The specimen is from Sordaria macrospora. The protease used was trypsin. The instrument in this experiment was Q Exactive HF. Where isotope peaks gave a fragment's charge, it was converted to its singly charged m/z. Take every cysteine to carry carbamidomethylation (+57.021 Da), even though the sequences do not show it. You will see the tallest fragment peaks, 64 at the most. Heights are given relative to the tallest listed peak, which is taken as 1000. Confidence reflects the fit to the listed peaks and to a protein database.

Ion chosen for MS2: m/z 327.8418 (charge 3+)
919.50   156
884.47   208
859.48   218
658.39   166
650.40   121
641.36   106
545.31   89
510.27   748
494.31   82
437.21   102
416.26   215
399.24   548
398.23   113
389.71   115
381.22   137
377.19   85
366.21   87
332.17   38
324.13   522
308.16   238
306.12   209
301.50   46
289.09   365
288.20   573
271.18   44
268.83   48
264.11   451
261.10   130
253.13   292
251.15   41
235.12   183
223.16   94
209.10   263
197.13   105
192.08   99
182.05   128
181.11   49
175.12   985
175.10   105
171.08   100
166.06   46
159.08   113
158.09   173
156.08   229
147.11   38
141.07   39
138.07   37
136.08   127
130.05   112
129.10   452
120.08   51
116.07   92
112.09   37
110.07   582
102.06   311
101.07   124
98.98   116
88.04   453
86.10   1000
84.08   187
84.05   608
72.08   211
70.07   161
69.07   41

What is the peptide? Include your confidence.
DAHIEQLR
Reliability: 0.99

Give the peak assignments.
immonium E-H2O at 84.05 | immonium L/I at 86.10 | a1 at 88.04 | immonium Q at 101.07 | immonium E at 102.06 | immonium H at 110.07 | immonium R-NH3 at 112.09 | y1-NH3 at 158.09 | a2 at 159.08 | y1 at 175.12 | int(AH-CO) at 181.11 | int(AH) at 209.10 | int(HI-CO) at 223.16 | int(HI) at 251.15 | y2-NH3 at 271.18 | y2 at 288.20 | b3-H2O at 306.12 | b3 at 324.13 | y6-NH3^2 at 389.71 | y6^2 at 398.23 | y3-NH3 at 399.24 | y3 at 416.26 | b4 at 437.21 | y4 at 545.31 | y5-NH3 at 641.36 | y5 at 658.39

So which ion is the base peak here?
That's immonium L/I at m/z 86.10, in other words the immonium ion of leucine or isoleucine.

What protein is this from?
AMP-dependent synthetase/ligase domain-containing protein (SMACR_01764, A0A8S9A0U6), residues 232 to 239.

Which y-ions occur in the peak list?
y1, y2, y3, y4, y5 and y6.

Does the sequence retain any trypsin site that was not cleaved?
Count: 0.